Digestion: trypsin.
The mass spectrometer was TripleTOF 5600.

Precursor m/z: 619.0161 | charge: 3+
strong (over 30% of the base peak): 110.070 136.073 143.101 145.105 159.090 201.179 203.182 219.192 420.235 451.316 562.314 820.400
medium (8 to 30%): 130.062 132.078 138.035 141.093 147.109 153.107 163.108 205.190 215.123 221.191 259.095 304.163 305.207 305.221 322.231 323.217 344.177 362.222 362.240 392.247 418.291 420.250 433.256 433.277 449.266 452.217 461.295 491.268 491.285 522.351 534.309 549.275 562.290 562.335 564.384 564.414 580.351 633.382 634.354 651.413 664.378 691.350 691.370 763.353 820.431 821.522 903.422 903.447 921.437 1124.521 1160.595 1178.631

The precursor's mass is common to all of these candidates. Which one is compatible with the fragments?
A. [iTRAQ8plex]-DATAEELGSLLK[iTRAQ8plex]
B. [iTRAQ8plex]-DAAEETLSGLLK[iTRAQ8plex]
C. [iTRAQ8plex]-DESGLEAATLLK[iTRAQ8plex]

Chosen: B ([iTRAQ8plex]-DAAEETLSGLLK[iTRAQ8plex]).

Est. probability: 99%
Identified fragments: y1 at 451.316; b3 at 562.314; b1 at 420.235; b5 at 820.400; b2 at 491.268; b6 at 921.437; b4 at 691.350; whole tag at 305.207; y5 at 821.522; b6-H2O at 903.447; a3 at 534.309; ETL internal at 344.177; a1 at 392.247